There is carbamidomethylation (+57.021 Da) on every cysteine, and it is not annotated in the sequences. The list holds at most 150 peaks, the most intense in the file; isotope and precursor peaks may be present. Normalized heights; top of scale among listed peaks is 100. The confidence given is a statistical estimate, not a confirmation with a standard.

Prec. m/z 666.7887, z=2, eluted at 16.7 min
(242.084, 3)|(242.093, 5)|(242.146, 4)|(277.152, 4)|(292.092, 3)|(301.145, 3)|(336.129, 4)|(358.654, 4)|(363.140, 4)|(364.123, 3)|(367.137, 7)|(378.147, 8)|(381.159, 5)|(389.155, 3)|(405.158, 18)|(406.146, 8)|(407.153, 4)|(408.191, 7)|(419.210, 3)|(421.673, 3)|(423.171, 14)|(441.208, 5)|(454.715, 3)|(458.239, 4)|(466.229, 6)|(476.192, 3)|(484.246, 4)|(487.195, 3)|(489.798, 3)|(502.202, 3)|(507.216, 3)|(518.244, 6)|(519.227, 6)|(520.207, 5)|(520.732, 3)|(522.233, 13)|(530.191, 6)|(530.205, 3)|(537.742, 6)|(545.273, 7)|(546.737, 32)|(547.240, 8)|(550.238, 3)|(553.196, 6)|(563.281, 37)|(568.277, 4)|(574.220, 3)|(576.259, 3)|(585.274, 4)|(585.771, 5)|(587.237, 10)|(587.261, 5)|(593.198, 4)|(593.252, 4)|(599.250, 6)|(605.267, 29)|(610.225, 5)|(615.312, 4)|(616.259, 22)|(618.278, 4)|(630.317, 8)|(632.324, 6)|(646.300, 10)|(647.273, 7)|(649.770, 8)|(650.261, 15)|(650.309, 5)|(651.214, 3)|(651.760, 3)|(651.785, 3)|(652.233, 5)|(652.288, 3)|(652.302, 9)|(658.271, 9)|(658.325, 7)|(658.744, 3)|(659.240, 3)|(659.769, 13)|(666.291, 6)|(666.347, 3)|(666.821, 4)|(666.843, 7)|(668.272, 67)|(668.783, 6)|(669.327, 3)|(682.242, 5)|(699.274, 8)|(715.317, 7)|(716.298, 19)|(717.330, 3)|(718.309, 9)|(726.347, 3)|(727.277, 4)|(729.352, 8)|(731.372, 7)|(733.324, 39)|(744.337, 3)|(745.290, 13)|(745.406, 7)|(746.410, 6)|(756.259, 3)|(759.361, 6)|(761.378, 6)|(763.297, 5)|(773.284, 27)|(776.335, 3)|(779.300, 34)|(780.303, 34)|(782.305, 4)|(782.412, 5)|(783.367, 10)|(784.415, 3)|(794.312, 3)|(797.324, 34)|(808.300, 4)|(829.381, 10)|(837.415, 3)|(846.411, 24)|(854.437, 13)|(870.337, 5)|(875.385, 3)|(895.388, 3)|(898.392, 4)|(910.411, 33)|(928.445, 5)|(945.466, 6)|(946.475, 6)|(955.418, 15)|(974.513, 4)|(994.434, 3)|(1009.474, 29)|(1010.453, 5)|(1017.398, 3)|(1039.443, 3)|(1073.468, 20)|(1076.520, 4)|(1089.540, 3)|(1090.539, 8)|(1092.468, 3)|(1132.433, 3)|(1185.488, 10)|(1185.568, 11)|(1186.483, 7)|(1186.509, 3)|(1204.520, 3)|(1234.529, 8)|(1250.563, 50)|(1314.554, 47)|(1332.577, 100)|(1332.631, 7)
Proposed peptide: QMYLQM(ox)NNM(ox)K
Assignment confidence: 99%
Close rivals: none
Modified residues: oxidation on M6 and oxidation on M9 | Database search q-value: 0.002 | Observed mass: 1331.563 Da | Order not shown by the fragments: Q5-M6, M9-K10
Explained peaks:
b2-H2O 242.093
b3-H2O 405.158
b3-NH3 406.146
b3-NH3 iso1 407.153
y3 408.191
b3 423.171
y4-CH4SO 458.239
b4-H2O 518.244
b4-NH3 519.227
y4 522.233
y5-CH4SO 605.267
b5-H2O 646.300
y5-NH3 652.233
precursor-NH3²⁺ 658.271
y6-CH4SO 733.324
b6-NH3 794.312
y6 797.324
y7-CH4SO 846.411
y7 910.411
y8-CH4SO 1009.474
b8 1039.443
y8 1073.468
y9 1204.520
precursor 1332.577
Probable co-eluting peptide: NKDQTIQDLEK, charge 2, m/z 666.34; its peaks: y5 632.324, y6 745.406, y8 974.513, y9 1089.540, b10 1185.568

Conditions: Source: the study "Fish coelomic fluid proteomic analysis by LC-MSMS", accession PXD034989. The proteins underwent trypsin digestion. Which instrument? timsTOF Pro.